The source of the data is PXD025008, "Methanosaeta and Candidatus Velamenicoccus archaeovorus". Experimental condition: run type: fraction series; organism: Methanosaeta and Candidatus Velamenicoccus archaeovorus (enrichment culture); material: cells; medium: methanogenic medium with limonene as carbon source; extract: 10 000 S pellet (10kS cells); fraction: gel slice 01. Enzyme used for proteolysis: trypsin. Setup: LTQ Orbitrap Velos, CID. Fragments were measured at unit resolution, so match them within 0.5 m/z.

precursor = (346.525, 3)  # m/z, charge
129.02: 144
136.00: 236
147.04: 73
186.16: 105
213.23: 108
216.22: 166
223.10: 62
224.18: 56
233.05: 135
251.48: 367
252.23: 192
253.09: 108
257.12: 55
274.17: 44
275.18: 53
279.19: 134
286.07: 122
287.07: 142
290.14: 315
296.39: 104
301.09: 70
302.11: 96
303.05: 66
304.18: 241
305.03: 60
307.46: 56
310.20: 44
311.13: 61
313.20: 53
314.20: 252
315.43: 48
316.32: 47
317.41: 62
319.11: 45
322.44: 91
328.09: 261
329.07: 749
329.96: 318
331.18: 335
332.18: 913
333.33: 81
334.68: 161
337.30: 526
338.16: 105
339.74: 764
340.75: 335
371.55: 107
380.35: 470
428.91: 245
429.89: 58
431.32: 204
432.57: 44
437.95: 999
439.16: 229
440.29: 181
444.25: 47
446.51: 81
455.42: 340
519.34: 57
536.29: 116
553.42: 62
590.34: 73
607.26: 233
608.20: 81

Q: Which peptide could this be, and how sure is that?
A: YDKEAVGKK
Certainty: almost certain

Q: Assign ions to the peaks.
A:
y1 +K: 147.04
y2 +K: 275.18
y3 +G: 332.18
y4 +V: 431.32
y4^2+: 216.22
y5^2+ +A: 251.48
y7^2+ +KE: 380.35
y8^2+ +D: 437.95
b2 +YD: 279.19
b4 +KE: 536.29
b5 +A: 607.26
b5^2+: 304.18
b8^2+ +VGK: 446.51
y3-18: 314.20
immonium Y: 136.00
b5 13C: 608.20

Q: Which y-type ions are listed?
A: y1, y2, y3, y4, y5, y7 and y8.

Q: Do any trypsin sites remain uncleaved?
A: 2 missed, following K3 and K8.

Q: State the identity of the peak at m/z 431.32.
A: The m/z 431.32 peak is y4, meaning the last 4 residues (VGKK), charge 1+.